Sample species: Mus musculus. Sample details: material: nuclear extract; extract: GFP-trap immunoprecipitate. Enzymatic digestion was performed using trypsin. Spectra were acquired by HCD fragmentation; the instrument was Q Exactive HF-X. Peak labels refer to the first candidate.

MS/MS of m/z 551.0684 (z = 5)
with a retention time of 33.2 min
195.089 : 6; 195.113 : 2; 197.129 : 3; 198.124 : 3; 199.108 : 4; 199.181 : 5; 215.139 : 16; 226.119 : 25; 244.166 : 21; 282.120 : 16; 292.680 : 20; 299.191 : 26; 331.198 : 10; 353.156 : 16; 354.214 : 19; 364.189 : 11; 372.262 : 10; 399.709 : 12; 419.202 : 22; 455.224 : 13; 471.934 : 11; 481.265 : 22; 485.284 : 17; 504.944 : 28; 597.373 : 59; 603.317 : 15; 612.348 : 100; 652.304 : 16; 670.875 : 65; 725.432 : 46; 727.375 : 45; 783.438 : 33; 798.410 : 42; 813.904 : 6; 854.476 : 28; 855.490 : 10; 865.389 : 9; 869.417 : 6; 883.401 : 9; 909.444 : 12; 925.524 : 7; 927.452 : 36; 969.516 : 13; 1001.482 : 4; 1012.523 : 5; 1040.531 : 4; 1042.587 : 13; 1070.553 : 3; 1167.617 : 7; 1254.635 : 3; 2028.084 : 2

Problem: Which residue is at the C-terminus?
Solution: K = lysine.

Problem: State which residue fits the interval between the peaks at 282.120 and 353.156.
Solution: Between the peaks lies a gap of 71.036, matching alanine (A), for which the residue mass is 71.037.

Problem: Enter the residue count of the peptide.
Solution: It contains 25 residues.

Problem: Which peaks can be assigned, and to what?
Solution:
244.17,y2 +PK
372.26,y3 +K
597.37,y5 +PQ
299.19,y5(2+)
783.44,y7 +GE
969.52,y8 +W
1070.55,y9 +T
1167.62,y10 +P
1254.64,y11 +S
813.90,y14(2+) +EDK
282.12,b3 +SGH
353.16,b4 +A
883.40,b9
869.42,y15-NH3(2+)
865.39,b9-H2O
354.21,int PQK

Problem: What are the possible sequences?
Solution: {"SGHAWSGTVNQEDKSPTWGEPQKPK": 0.99}